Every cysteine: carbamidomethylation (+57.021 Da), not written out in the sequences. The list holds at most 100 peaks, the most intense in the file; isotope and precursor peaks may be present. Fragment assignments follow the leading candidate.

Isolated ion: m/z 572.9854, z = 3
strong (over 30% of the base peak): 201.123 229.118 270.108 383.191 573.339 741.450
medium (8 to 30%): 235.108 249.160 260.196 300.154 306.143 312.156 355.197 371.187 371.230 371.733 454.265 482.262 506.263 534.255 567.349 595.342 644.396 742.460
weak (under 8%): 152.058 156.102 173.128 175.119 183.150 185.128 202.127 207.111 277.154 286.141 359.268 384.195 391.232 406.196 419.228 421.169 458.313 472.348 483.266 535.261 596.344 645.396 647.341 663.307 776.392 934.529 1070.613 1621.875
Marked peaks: y2 +LK 260.196, y3 +V 359.268, y4 +L 472.348, y6 +GD 644.396, y7 +P 741.450, y7^2 371.230, y10 +ESL 1070.613, b2 +DI 229.118, b3 +A 300.154, b4 +A 371.187, b5 +Y 534.255, b6 +I 647.341, a2 201.123, a5 506.263, internal IA 185.128, internal AY-CO 207.111, internal AY 235.108, internal YI-CO 249.160, internal PGD 270.108, internal YI 277.154, internal GDL 286.141, internal AAY 306.143, internal SLPG 355.197, internal LPGD 383.191, internal YIE 406.196, internal IAAY 419.228, internal PGDLV 482.262, internal PGDLVL 595.342, a2 M+1 202.127, y7^2 M+1 371.733, internal LPGD M+1 384.195, internal PGDLV M+1 483.266, b5 M+1 535.261, internal PGDLVL M+1 596.344, y6 M+1 645.396, y7 M+1 742.460
Peptide matches:
1) DIAAYIESLPGDLVLK (99%)
PTMs: none
Formula: C79H129N17O25
Monoisotopic mass: 1715.9346 Da
Error: -0.1 ppm
Cleavages seen: 10 of 15
Source protein: Cytochrome c553 (Rmet_0988, Q1LPQ2)
Position in protein: 116-131
Residues whose order the peaks leave open: D1-I2, E7-L9, G11-D12, L15-K16

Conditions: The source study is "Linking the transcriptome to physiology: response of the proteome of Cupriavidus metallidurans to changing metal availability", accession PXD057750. In terms of species, the sample is from Cupriavidus metallidurans CH34. Sample conditions: medium: Tris-buffered mineral salt medium with sodium gluconate. Protein cleavage by trypsin. Fragment spectra were generated by HCD and measured on Orbitrap Exploris 480.